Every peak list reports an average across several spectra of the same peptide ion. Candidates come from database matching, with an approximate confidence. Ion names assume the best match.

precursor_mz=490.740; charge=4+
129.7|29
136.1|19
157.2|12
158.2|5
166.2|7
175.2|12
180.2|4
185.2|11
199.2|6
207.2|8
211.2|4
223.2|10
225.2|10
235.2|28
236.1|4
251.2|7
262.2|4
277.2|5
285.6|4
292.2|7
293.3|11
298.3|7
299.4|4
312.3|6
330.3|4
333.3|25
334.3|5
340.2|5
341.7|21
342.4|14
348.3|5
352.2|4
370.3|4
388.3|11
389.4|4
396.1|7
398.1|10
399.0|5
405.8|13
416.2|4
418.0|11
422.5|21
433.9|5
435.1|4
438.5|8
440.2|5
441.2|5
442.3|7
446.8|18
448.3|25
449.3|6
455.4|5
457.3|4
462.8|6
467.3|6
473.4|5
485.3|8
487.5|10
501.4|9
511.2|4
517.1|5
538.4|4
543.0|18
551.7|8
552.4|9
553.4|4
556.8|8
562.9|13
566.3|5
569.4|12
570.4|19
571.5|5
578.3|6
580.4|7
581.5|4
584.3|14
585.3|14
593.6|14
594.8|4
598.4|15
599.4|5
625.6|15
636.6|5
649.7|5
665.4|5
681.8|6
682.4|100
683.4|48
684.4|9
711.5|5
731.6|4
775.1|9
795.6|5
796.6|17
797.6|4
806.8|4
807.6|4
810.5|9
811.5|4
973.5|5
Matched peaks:
| m/z | ion |
|---|---|
| 175.2 | y1 +R |
| 262.2 | y2 +S |
| 333.3 | y3 +A |
| 448.3 | y4 +D |
| 585.3 | y5 +H |
| 293.3 | y5(2+) |
| 682.4 | y6 +P |
| 810.5 | y7 +K |
| 405.8 | y7(2+) |
| 973.5 | y8 +Y |
| 487.5 | y8(2+) |
| 625.6 | y10(2+) +M(ox)E |
| 584.3 | y14(3+) |
| 211.2 | b2 +LP |
| 348.3 | b3 +H |
| 598.4 | b5 +SY |
| 711.5 | b6 +L |
| 157.2 | y1-H2O |
| 665.4 | y6-NH3 |
| 330.3 | b3-H2O |
| 580.4 | b5-H2O |
| 570.4 | a5 |
| 136.1 | immonium Y |
| 449.3 | y4 13C |
| 599.4 | b5 13C |
| 683.4 | y6 13C |
| 811.5 | y7 13C |
ID: LPHSYLM(ox)EYKPHDASR, 0.99
Theoretical neutral mass: 1958.9309 Da
Bond coverage: 12 of 15
Stretches of unproven order: L1-P2, S4-Y5, M7-E8

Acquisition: The origin of the sample is Zea mays. Ions fragmented via HCD. Fragments were measured at unit resolution, so match them within 0.5 m/z.